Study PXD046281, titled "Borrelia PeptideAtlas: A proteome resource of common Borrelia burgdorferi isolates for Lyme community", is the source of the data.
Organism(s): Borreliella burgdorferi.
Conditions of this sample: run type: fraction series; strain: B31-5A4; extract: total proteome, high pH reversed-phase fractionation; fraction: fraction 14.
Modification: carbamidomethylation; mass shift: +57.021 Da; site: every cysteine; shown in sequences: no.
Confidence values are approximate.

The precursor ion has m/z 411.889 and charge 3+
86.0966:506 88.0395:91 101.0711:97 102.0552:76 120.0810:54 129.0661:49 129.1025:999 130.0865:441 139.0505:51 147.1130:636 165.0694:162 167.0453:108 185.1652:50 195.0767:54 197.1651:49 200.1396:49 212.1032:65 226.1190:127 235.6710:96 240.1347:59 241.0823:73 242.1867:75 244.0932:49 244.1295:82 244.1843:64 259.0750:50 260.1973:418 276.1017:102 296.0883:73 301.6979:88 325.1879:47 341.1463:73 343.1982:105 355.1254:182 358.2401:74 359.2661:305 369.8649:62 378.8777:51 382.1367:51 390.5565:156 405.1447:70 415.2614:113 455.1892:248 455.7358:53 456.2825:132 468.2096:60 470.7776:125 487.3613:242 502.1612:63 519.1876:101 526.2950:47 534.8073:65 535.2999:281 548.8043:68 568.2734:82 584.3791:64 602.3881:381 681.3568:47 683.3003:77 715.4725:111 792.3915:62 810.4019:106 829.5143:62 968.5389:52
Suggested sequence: M[+15.9949]QENLDKVLK (confidence 99%)
Matched intensity: 79%
Backbone bonds with an ion: 8 of 9
Residues the ladder does not order: M1-Q2
What each peak is:
86.0966 506 imm L/I
88.0395 91 imm D
101.0711 97 imm Q
102.0552 76 imm E
120.0810 54 unknown
129.0661 49 unknown
129.1025 999 y1-H2O
130.0865 441 y1-NH3
139.0505 51 unknown
147.1130 636 y1
165.0694 162 unknown
167.0453 108 unknown
185.1652 50 unknown
195.0767 54 unknown
197.1651 49 unknown
200.1396 49 unknown
212.1032 65 b2-CH4SO
226.1190 127 unknown
235.6710 96 y4-NH3++
240.1347 59 unknown
241.0823 73 unknown
242.1867 75 y2-H2O
244.0932 49 int(EN)
244.1295 82 int(DK)
244.1843 64 y4++
259.0750 50 b2-NH3
260.1973 418 y2
276.1017 102 b2
296.0883 73 unknown
301.6979 88 y5++
325.1879 47 unknown
341.1463 73 b3-CH4SO
343.1982 105 int(DKV)
355.1254 182 unknown
358.2401 74 y6++
359.2661 305 y3
369.8649 62 unknown
378.8777 51 unknown
382.1367 51 unknown
390.5565 156 p-CH4SO+++
405.1447 70 b3
415.2614 113 y7++
455.1892 248 b4-CH4SO
455.7358 53 unknown
456.2825 132 int(LDKV)
468.2096 60 unknown
470.7776 125 y8-H2O++
487.3613 242 y4
502.1612 63 b4-NH3
519.1876 101 b4
526.2950 47 unknown
534.8073 65 y9-H2O++
535.2999 281 y9-NH3++
548.8043 68 unknown
568.2734 82 b5-CH4SO
584.3791 64 y5-H2O
602.3881 381 y5
681.3568 47 unknown
683.3003 77 b6-CH4SO
715.4725 111 y6
792.3915 62 unknown
810.4019 106 unknown
829.5143 62 y7
968.5389 52 unknown